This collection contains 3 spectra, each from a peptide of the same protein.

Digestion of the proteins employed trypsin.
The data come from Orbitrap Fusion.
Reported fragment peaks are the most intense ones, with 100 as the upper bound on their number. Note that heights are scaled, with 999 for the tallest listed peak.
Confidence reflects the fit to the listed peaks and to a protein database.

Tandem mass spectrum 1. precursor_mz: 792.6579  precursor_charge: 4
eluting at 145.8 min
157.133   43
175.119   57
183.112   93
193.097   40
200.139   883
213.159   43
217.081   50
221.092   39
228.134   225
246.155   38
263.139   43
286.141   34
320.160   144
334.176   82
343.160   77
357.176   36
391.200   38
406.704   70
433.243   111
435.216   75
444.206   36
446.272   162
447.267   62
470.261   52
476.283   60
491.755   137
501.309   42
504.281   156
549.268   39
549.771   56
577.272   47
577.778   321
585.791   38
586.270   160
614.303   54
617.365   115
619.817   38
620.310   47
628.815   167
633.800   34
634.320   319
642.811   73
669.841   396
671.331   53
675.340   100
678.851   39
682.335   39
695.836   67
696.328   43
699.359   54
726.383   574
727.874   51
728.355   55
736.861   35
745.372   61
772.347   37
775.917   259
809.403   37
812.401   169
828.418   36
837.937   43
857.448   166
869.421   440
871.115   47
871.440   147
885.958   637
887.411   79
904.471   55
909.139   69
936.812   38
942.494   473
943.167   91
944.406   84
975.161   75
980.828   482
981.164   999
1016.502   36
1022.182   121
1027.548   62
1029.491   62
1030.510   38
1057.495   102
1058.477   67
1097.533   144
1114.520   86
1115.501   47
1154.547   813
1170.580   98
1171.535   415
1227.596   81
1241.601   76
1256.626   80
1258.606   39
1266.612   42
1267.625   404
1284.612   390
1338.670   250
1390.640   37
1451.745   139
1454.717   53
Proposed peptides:
- NIDTIDRNGDGIIGYVLAIGDIGHNDSIAR: 99%
Labelled peaks:
981.16: y(28)³⁺ M+1
200.14: a(2)
1154.55: y(11)
885.96: y(17)²⁺
726.38: y(14)²⁺
980.83: y(28)³⁺
942.49: y(18)²⁺
869.42: y(8)
1171.54: b(11)
1267.63: y(12)
669.84: y(13)²⁺
1284.61: b(12)
577.78: y(11)²⁺
634.32: y(12)²⁺
775.92: y(15)²⁺
1338.67: y(13)
228.13: b(2)
812.40: y(7)
857.45: y(16)²⁺
446.27: y(4)
586.27: b(11)²⁺
320.16: internal GYV
1097.53: y(10)
1451.75: y(14)
491.76: y(9)²⁺
433.24: internal IGYV
675.34: y(6)
1114.52: b(10)
334.18: internal IGY
1256.63: a(12)
343.16: b(3)
435.22: y(8)²⁺
642.81: b(12)²⁺
406.70: y(7)²⁺
1027.55: y(20)²⁺
175.12: y(1)
699.36: b(13)²⁺
1454.72: b(14)
727.87: b(14)²⁺
217.08: internal DT
871.12: y(25)³⁺
577.27: b(11)-H2O²⁺
213.16: internal VL
263.14: internal YV
1266.61: b(12)-H2O
193.10: internal GY-CO
221.09: internal GY
549.27: y(10)²⁺
246.16: y(2)
809.40: b(15)²⁺
828.42: b(7)
357.18: internal AIGD
444.21: b(4)
633.80: b(12)-H2O²⁺
286.14: internal DGI

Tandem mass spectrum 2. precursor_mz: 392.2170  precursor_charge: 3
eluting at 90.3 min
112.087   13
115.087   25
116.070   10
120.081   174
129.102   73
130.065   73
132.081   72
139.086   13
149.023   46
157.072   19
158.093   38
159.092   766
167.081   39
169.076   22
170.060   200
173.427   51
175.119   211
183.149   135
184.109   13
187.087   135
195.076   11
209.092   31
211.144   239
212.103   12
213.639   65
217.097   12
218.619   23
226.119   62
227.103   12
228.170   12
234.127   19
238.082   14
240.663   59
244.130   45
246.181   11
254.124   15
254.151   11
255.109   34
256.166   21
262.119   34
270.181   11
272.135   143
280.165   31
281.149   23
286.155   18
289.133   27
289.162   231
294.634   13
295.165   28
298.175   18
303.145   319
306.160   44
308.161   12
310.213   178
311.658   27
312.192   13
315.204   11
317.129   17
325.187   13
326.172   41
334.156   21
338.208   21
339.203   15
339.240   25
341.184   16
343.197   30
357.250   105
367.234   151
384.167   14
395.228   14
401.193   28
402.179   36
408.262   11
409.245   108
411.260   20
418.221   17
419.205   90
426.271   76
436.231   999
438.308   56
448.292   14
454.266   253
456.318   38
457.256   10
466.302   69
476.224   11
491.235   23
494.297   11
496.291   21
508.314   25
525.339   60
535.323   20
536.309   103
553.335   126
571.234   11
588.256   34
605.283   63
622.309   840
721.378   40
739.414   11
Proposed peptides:
- DKPLVWFNR: 98%
Labelled peaks:
436.23: y(3)
622.31: y(4)
159.09: W immonium
303.15: y(4)-NH3²⁺
454.27: b(4)
211.14: internal PL
289.16: y(2)
175.12: y(1)
310.21: internal PLV
120.08: F immonium
272.14: y(2)-NH3
183.15: internal PL-CO
553.34: b(5)
536.31: b(5)-NH3
419.21: y(3)-NH3
426.27: a(4)
605.28: y(4)-NH3
226.12: b(2)-H2O
525.34: a(5)
438.31: internal KPLV
244.13: b(2)
306.16: internal WF-CO
721.38: y(5)
158.09: y(1)-NH3
262.12: internal FN
311.66: y(4)²⁺
339.24: internal KPL
218.62: y(3)²⁺
334.16: internal WF
496.29: internal PLVW
535.32: b(5)-H2O
286.16: internal VW
418.22: y(3)-H2O
341.18: b(3)
112.09: R-NH3 immonium
227.10: b(2)-NH3
739.41: b(6)

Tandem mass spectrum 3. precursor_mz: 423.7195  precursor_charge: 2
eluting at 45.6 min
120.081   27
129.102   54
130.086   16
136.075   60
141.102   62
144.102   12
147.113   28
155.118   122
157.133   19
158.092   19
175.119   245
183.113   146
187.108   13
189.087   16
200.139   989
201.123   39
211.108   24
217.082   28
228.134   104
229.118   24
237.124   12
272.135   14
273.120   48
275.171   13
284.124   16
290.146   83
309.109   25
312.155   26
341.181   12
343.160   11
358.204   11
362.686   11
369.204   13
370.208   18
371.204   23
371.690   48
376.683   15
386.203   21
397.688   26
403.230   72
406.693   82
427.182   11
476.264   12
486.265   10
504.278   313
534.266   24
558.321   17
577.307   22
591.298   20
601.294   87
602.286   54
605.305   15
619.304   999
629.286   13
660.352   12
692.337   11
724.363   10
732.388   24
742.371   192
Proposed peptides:
- NIDTIDR: 99%
Labelled peaks:
619.30: y(5)
200.14: a(2)
504.28: y(4)
175.12: y(1)
228.13: b(2)
601.29: y(5)-H2O
290.15: y(2)
403.23: y(3)
273.12: y(2)-NH3
201.12: internal ID-CO
217.08: internal DT
211.11: b(2)-NH3
732.39: y(6)
229.12: internal ID
386.20: y(3)-NH3
158.09: y(1)-NH3
189.09: internal DT-CO
272.14: y(2)-H2O
427.18: b(4)-NH3
343.16: b(3)
486.27: y(4)-H2O

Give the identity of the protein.
Substrate-binding domain-containing protein (WMQ36_30060, A0ABV1DFR0, Enterocloster hominis).

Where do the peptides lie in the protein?
DKPLVWFNR (64-72), NIDTIDR (118-124), NIDTIDRNGDGIIGYVLAIGDIGHNDSIAR (118-147).

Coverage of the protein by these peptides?
Coverage 13% (39/298 residues).